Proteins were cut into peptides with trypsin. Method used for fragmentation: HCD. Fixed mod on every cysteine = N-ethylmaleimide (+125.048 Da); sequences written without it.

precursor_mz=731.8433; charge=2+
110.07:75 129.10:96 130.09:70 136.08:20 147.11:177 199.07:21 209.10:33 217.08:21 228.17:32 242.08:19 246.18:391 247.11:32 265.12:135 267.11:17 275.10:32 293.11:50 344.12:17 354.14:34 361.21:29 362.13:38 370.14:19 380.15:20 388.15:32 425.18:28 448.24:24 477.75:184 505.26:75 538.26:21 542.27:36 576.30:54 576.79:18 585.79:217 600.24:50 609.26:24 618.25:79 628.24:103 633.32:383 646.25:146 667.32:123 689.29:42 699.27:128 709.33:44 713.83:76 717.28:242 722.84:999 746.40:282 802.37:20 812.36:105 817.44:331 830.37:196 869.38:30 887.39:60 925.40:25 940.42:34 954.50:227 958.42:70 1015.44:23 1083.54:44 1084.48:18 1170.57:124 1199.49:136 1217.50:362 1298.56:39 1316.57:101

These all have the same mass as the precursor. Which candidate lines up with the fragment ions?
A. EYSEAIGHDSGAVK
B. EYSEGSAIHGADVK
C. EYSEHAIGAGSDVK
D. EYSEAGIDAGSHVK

Choice C (EYSEHAIGAGSDVK). Count of matched b and y ions: 16 for A, 15 for B, 27 for C and 14 for D.

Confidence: 99%
Fragment assignments:
ion	m/z
immonium H	110.07
y(1)-H2O	129.10
y(1)-NH3	130.09
immonium Y	136.08
y(1)	147.11
internal-SE-H2O	199.07
internal-HA	209.10
internal-SE	217.08
y(2)-H2O	228.17
y(2)	246.18
a(2)	265.12
internal-EH	267.11
b(2)-H2O	275.10
b(2)	293.11
internal-SEH	354.14
y(3)	361.21
b(3)-H2O	362.13
b(3)	380.15
internal-SEHA	425.18
y(4)	448.24
y(10)^2	477.75
y(5)	505.26
y(11)^2	542.27
y(6)	576.30
y(12)-H2O^2	576.79
y(12)^2	585.79
b(12)-H2O^2	600.24
b(12)^2	609.26
a(5)	618.25
b(5)-H2O	628.24
y(7)	633.32
b(5)	646.25
y(13)^2	667.32
a(6)	689.29
b(6)-H2O	699.27
b(6)	717.28
parent-H2O^2	722.84
y(8)	746.40
a(7)	802.37
b(7)-H2O	812.36
y(9)	817.44
b(7)	830.37
b(8)-H2O	869.38
b(8)	887.39
b(9)-H2O	940.42
y(10)	954.50
b(9)	958.42
b(10)	1015.44
y(11)	1083.54
y(12)	1170.57
b(12)-H2O	1199.49
b(12)	1217.50
b(13)-H2O	1298.56
b(13)	1316.57